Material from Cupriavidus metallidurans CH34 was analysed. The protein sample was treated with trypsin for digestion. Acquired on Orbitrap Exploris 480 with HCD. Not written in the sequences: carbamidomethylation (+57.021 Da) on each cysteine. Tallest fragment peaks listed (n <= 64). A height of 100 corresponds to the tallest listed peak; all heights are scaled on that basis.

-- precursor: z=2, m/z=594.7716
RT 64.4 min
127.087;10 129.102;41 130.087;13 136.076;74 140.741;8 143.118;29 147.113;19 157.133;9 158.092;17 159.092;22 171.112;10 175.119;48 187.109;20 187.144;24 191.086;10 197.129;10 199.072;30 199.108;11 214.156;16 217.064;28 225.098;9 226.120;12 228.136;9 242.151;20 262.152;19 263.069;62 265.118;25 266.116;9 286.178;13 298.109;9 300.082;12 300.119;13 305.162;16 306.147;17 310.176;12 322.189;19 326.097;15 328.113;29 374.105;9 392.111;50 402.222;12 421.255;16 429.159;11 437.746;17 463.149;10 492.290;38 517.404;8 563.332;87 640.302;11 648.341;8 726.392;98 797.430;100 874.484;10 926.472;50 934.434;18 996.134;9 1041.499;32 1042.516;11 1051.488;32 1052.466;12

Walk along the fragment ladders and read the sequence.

The precursor ion (m/z 594.7716, charge 2+) has a neutral mass of 1187.529 Da.

Here is the y series, read from the C-terminus and starting from water plus a proton (19.018):
y1 175.119: +156.101 = R
y2 322.189: +147.070 = F
y3 421.255: +99.066 = V
y4 492.290: +71.035 = A
y5 563.332: +71.042 = A
y6 726.392: +163.060 = Y
y7 797.430: +71.038 = A
y8 926.472: +129.042 = E
y9 1041.499: +115.027 = D
Step from the final y ion to the whole peptide (MH+): 147.04 = M(+15.99)

The b series is read from the N-terminus and starts from a proton (1.007):
b2 263.069: +262.062 = a mass that would fit D + M(+15.99), or M + M
b3 392.111: +129.042 = E
b4 463.149: +71.038 = A

M(+15.99)DEAYAAVFR is the matched peptide, and its calculated mass is 1187.528 Da.

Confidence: 0.99
Fragment annotation: 797.430 (y7), 726.392 (y6), 563.332 (y5), 136.076 (Imm-Y), 263.069 (b2), 926.472 (y8), 392.111 (b3), 175.119 (y1), 492.290 (y4), 1041.499 (y9), 199.072 (b2-CH4SO), 143.118 (int. AV-CO), 328.113 (b3-CH4SO), 242.151 (int. AAV), 322.189 (y2), 306.147 (int. AYA), 158.092 (y1-NH3), 305.162 (y2-NH3), 421.255 (y3), 171.112 (int. AV), 463.149 (b4), 374.105 (b3-H2O)